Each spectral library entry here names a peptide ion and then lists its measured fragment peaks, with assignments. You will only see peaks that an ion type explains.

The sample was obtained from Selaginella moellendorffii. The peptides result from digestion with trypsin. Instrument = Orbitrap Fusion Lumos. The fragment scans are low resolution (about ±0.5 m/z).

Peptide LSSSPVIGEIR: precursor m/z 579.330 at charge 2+
357.4 19 b4-18
392.5 21 y7^2
474.5 30 y4
570.6 100 precursor-18^2
571.4 21 b6
587.4 16 y5
666.6 17 b7-18
684.7 23 b7
783.6 86 y7
784.8 34 y7+i
957.8 43 y9
958.8 21 y9+i
Certainty: 99%